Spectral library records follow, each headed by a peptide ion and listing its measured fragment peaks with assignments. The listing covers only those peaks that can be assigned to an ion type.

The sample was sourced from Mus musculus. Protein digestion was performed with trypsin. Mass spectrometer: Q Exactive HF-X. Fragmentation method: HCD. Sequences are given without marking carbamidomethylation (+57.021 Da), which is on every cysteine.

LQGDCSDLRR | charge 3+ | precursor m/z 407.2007
112.087, 568 "R-NH3 immonium";
133.043, 767 "C(cam) immonium";
175.119, 2024 "y1";
222.656, 3537 "y3 2+";
225.123, 1233 "b2-NH3";
242.149, 649 "b2";
403.700, 4829 "y6 2+";
444.303, 749 "y3";
461.215, 615 "y7 2+";
489.725, 9999 "y8 2+";
544.747, 1686 "y9-H2O 2+";
545.241, 6552 "y9-NH3 2+";
553.750, 3947 "y9 2+"
Assignment confidence: firm

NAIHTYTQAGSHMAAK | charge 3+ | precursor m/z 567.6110
101.071, 4205 "Q immonium";
110.072, 7718 "H immonium";
129.102, 8012 "y1-H2O";
130.087, 3486 "y1-NH3";
136.076, 2562 "Y immonium";
147.113, 6678 "y1";
158.093, 6443 "a2";
186.088, 8426 "b2";
239.114, 2326 "HT internal";
251.150, 2152 "IH internal";
289.188, 1843 "y3";
299.171, 3370 "b3";
351.174, 2423 "y7 2+";
386.692, 2152 "y8 2+";
420.229, 2644 "y4";
436.227, 1786 "b4";
557.292, 1961 "y5";
561.935, 1763 "precursor-NH3 3+";
633.303, 1802 "y12 2+";
644.320, 2656 "y6";
692.821, 2799 "y13-H2O 2+";
701.342, 9999 "y7";
701.829, 5262 "y13 2+";
772.379, 8481 "y8";
783.380, 1908 "b7-H2O";
801.389, 2719 "b7";
883.416, 2398 "y9-NH3"
Assignment confidence: firm